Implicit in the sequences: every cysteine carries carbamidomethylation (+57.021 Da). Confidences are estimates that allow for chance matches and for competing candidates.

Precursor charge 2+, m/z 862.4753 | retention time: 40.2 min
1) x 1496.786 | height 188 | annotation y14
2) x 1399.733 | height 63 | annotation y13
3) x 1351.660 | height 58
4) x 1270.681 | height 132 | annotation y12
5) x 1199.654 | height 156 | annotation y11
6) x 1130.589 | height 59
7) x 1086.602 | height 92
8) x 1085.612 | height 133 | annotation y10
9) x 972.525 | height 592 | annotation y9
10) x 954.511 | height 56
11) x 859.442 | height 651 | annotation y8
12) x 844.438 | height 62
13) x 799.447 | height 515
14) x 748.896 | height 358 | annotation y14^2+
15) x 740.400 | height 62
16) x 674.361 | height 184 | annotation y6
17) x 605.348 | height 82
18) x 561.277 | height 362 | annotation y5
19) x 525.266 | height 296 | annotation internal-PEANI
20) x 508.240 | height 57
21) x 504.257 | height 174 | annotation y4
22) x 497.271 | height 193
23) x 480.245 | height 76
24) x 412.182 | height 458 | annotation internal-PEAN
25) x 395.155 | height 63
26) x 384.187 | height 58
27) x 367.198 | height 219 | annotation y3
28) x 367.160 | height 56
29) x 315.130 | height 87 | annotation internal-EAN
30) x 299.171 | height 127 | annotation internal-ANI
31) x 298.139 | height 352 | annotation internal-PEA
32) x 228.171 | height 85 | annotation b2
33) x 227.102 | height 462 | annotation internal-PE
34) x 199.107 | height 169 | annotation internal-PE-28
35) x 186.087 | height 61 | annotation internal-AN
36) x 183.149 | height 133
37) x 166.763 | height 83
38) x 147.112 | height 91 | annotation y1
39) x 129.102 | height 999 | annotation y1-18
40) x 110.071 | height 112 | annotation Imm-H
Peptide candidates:
1) KVPEANILGQIGHGYK (confidence 99%)
Modified residues: none; Chemical formula: C78H126N22O22; Calculated monoisotopic mass: 1722.9417 Da; Intensity explained: 79%; Backbone bonds with an ion: 12 of 15; Protein's organism: Homo sapiens

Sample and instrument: The sample was prepared from Homo sapiens. Recorded for this sample: clinical group: histologically normal; time: adult; material: liver; extract: basic reversed-phase peptide fractionation; method: basic reversed-phase fractionation, LTQ Orbitrap Velos; fraction: 19. Fragmentation method: HCD.